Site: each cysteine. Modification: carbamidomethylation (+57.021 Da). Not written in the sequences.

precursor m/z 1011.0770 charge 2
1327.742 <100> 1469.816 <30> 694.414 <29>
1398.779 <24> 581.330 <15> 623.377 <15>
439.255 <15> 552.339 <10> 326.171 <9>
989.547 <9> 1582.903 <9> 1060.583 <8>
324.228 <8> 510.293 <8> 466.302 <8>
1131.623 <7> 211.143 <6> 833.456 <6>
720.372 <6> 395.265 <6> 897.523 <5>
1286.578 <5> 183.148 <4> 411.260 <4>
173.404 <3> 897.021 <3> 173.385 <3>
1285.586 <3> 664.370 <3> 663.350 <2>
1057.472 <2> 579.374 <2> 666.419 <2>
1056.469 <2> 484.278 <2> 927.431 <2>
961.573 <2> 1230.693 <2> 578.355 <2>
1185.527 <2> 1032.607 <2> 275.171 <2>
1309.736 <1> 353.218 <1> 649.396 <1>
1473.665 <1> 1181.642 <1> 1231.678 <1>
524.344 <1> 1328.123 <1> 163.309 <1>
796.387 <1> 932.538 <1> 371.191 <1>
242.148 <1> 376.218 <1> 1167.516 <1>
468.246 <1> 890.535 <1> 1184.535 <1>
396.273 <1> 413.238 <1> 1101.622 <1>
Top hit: IDPIIAAPVAAGVLGGSMLGAK
Confidence: near certain
Lower-ranked matches: none found
Modifications: none
Formula: C91H157N23O26S
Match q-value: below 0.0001
Organism: Ferrimicrobium acidiphilum
Termini: one end was not made by the enzyme
Explained peaks: PI-CO internal = 183.148 | PI internal = 211.143 | VAA internal = 242.148 | y3 = 275.171 | PII internal = 324.228 | b3 = 326.171 | IAAP internal = 353.218 | PIIA internal = 395.265 | a4 = 411.260 | b4 = 439.255 | PIIAA internal = 466.302 | a5 = 524.344 | b5 = 552.339 | b6 = 623.377 | y7 = 663.350 | y15++ = 664.370 | a7 = 666.419 | b7 = 694.414 | y8 = 720.372 | y9 = 833.456 | b9 = 890.535 | y20++ = 897.021 | y20++ isotope = 897.523 | b10 = 961.573 | y11 = 989.547 | b11 = 1032.607 | y12 = 1060.583 | y13 = 1131.623 | y14 = 1230.693 | y15-H2O = 1309.736 | y15 = 1327.742 | y16 = 1398.779 | y17 = 1469.816 | y18 = 1582.903

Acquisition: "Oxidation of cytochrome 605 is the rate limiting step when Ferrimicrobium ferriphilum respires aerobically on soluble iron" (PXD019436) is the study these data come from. Sample source (organism): Ferrimicrobium acidiphilum DSM 19497. Conditions of this sample: run type: fraction series; strain: DSM 19497; material: cells; fraction: basic reverse phase fraction 06. The proteins underwent trypsin digestion. Data were collected with HCD fragmentation on Orbitrap Fusion.